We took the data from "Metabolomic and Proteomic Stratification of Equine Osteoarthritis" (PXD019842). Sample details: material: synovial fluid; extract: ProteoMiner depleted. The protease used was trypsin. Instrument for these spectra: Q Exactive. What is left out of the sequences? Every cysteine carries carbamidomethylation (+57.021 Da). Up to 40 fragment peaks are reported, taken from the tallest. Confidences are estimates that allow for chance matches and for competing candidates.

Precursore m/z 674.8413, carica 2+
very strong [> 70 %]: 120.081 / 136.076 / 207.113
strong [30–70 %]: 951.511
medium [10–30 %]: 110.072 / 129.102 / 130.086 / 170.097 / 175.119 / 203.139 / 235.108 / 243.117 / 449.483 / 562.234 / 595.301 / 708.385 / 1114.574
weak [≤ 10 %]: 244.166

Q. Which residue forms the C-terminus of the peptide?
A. R = arginine.

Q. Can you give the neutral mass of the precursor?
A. By the relation M = (m/z − 1.00728) × 2, M is 1347.668 Da.

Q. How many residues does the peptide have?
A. It has 11 residues.

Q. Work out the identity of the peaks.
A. y1 +R 175.119, y4 +FLC 595.301, y5 +L 708.385, y8 +GSV 951.511, y9 +Y 1114.574, b2 +SF 235.108, a2 207.113, immonium F 120.081, immonium Y 136.076

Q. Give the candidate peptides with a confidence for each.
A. SFYGSVLFLCR [99%]

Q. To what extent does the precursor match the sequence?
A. The calculated value is m/z 674.8395, and the resulting error is +2.6 ppm.

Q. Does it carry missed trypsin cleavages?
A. None were missed.

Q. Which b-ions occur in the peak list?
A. b2.